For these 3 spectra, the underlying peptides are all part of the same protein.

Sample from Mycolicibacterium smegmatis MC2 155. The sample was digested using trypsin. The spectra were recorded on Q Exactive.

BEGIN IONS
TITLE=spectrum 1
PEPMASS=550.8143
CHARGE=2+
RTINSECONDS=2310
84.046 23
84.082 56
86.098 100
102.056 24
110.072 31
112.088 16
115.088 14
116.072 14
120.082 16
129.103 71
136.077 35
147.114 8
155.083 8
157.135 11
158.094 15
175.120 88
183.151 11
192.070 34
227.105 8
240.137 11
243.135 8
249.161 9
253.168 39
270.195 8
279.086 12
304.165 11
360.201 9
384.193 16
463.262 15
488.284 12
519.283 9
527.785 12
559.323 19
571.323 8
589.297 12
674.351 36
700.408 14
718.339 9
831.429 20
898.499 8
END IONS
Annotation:
| m/z | ion |
|---|---|
| 86.098 | Imm-L/I |
| 175.120 | y1 |
| 253.168 | b2-NH3 |
| 102.056 | Imm-E |
| 84.046 | Imm-E-H2O |
| 831.429 | y7 |
| 112.088 | Imm-R-NH3 |
| 384.193 | y3-NH3 |
| 158.094 | y1-NH3 |
| 700.408 | b6 |
| 589.297 | y5 |
| 304.165 | y2 |
| 718.339 | y6 |
| 270.195 | b2 |
Candidate sequences:
1. LRLETSPER [0.90]

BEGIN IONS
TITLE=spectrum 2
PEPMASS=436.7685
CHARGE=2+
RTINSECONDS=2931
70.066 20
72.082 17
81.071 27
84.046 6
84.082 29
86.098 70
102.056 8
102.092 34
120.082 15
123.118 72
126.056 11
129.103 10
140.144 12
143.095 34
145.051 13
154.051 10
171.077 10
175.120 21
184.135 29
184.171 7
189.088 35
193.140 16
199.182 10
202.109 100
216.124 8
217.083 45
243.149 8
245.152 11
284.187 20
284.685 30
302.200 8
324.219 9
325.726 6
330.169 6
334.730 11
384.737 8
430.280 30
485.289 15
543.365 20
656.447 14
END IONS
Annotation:
| m/z | ion |
|---|---|
| 86.098 | Imm-L/I |
| 217.083 | b2 |
| 189.088 | a2 |
| 430.280 | y4 |
| 175.120 | y1 |
| 543.365 | y5 |
| 656.447 | y6 |
| 102.056 | Imm-E |
| 384.737 | y7-NH3(2+) |
| 84.046 | Imm-E-H2O |
| 330.169 | b3 |
Candidate sequences:
1. SELIAAIR [0.98]

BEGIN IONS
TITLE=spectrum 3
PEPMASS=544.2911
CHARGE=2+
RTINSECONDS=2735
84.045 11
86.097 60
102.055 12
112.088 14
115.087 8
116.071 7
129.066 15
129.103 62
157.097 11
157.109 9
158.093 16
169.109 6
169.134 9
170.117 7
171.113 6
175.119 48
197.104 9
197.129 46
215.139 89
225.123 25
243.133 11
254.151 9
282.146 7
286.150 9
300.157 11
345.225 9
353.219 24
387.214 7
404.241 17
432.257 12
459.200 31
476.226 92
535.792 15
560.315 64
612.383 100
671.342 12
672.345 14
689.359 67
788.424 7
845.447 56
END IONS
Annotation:
| m/z | ion |
|---|---|
| 215.139 | a2 |
| 689.359 | y7 |
| 560.315 | y6 |
| 129.103 | internal-GV-CO |
| 86.097 | Imm-L/I |
| 845.447 | y9 |
| 175.119 | y1 |
| 225.123 | b2-H2O |
| 158.093 | y1-NH3 |
| 129.066 | internal-GA |
| 112.088 | Imm-R-NH3 |
| 671.342 | y7-H2O |
| 102.055 | a1 |
| 432.257 | y4 |
| 300.157 | b3 |
| 243.133 | b2 |
| 84.045 | Imm-E-H2O |
| 157.097 | internal-GV |
| 345.225 | y3 |
| 157.109 | y1-H2O |
| 282.146 | b3-H2O |
| 788.424 | y8 |
| 171.113 | internal-IG |
Candidate sequences:
1. EIGVEGASGLR [0.99]

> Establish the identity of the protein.
Transcription termination factor Rho (rho, I7G6F1).

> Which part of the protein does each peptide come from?
EIGVEGASGLR (70-80), SELIAAIR (82-89), LRLETSPER (406-414).

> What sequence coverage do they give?
28/685 residues (4%).